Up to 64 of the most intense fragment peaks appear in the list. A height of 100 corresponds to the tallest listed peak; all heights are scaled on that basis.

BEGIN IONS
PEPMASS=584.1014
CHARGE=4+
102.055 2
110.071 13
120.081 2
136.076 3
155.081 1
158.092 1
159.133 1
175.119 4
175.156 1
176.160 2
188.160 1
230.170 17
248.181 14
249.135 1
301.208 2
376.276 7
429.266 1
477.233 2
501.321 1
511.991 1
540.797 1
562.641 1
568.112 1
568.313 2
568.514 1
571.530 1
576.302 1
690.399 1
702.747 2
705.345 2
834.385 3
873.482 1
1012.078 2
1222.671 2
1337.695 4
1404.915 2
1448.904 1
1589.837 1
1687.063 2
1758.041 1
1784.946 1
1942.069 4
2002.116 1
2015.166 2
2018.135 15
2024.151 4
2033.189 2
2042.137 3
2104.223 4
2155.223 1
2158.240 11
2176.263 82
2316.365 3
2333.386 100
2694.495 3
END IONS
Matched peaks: 376.28 y1 | 690.40 y4 | 1404.92 y6 | 511.99 y7 3+ | 2033.19 y11 | 301.21 b1 | 429.27 b2 | 1758.04 b9 | 2015.17 y11-H2O | 2333.39 precursor | 102.06 imm E | 230.17 cleaved tag
Candidates, best first:
* (+229.16)-AQIEEEK(+229.16)K(+229.16)NAEK(+229.16) - 90%
Modified residues: a TMT 6/10/11-plex tag on the N-terminus, a TMT 6/10/11-plex tag on K7, a TMT 6/10/11-plex tag on K8 and a TMT 6/10/11-plex tag on K12 | Elemental formula: C91[13C]16H181N21[15N]4O31 | Monoisotopic mass: 2332.3774 Da | Mass error: -0.4 ppm | Bond coverage: 7 of 11 | Protein match: N-alpha-acetyltransferase 15, NatA auxiliary subunit (NAA15, Q9BXJ9) | Position in protein: 606-617 | Protein's organism: Homo sapiens

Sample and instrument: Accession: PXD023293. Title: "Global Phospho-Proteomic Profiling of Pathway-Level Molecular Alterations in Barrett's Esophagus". Sample species: Homo sapiens. Conditions of this sample: material: esophageal biopsy; multiplexed: Barrett's esophagus, paired adjacent normal and non-Barrett's control biopsies. Cleaved with trypsin. Mass spectrometer used: Q Exactive HF-X. Where isotope peaks gave a fragment's charge, it was converted to its singly charged m/z.